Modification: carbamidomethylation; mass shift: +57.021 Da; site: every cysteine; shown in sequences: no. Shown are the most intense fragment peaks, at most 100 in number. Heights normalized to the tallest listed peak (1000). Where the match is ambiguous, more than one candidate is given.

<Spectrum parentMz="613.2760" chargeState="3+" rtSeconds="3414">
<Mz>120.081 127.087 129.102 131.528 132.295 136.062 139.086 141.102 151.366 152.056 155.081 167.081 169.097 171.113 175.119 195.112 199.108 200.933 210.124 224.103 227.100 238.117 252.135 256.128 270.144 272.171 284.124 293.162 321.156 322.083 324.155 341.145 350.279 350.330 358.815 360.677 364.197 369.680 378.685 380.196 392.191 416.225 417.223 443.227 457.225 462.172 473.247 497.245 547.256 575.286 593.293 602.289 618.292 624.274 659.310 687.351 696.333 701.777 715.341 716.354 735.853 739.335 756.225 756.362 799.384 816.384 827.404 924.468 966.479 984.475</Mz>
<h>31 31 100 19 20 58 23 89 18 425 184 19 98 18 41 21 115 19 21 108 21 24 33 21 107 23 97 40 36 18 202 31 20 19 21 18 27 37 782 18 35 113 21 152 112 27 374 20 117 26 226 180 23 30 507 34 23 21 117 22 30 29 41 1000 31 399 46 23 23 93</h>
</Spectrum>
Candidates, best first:
1. TPAPPEPGS(ph)PAPGEGPSGR	99%
Modified residues: phosphorylation on S9
Monoisotopic mass: 1836.8044 Da
Intensity explained: 72%
Backbone bonds with an ion: 10 of 18
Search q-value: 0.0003
Taxon: Homo sapiens
Observed mass: 1836.806 Da
Order not shown by the fragments: T1-P2, P4-E6, P7-P10, P16-G18
Assignments:
756.362: y8
378.685: y8²⁺
659.310: y7
816.384: b9-H3PO4
473.247: y5
593.293: b6
324.155: internal PPE
155.081: internal PG
602.289: y6
199.108: b2
416.225: y4
270.144: b3
169.097: internal PA
284.124: internal EPG
984.475: b11-H3PO4
141.102: internal PA-CO
827.404: y9
175.119: y1
369.680: y8-H2O²⁺
321.156: y7-H2O²⁺
252.135: b3-H2O
341.145: internal PGEG
127.087: internal PG-CO
735.853: y16-H3PO4²⁺
739.335: y8-NH3
575.286: b6-H2O
227.100: internal PE
195.112: internal PP
497.245: y11-H3PO4²⁺
171.113: a2

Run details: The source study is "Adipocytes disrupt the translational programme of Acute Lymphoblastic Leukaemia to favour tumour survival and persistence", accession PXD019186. The analysed material came from Homo sapiens. Sample details: strain: Nalm-6; material: leukaemia cells isolated from co-culture; health: acute lymphoblastic leukaemia; medium: RPMI 1640 with 10% FBS; extract: phosphopeptides (TiO2 enrichment). The peptides come from proteins digested with trypsin. Setup: Q Exactive, HCD.